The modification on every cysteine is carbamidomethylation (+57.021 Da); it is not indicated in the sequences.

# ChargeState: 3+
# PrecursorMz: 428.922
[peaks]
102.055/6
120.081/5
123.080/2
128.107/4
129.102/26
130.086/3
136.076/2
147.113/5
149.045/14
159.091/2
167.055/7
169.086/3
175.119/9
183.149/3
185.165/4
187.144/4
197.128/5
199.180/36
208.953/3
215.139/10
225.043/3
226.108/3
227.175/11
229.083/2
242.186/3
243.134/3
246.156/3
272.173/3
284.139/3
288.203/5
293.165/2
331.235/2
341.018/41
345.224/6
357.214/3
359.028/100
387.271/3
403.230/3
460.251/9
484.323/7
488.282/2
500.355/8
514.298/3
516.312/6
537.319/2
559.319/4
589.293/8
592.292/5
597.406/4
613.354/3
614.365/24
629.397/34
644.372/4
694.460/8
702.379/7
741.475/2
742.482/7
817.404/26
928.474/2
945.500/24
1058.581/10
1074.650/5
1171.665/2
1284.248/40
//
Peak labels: 102.055 E immonium, 175.119 y1, 199.180 a2, 227.175 b2, 246.156 y2, 345.224 y3, 357.214 int IKD, 460.251 y4, 589.293 y5, 702.379 y6, 817.404 y7, 928.474 y8-NH3, 945.500 y8, 1058.581 y9, 1171.665 y10
Match: LIIKDIEDVAR (prob. 0.99)
Mods: none | Formula: C57H101N15O18 | Monoisotopic mass: 1283.7449 Da | Intensity explained: 27% | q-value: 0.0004 | Order taken from the database: none

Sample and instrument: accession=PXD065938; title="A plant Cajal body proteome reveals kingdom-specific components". This sample is of Nicotiana benthamiana origin. Sample conditions: material: leaf nuclear fractions and isolated Cajal bodies; extract: fluorescence-activated sorted nuclei and particles, crosslink reversed; method: label-free, Orbitrap Exploris 480, top20 HCD; pooled peak list. Protease used: trypsin. These are deconvoluted peaks, so an ion of higher charge, the precursor included, can appear at its 1+ m/z.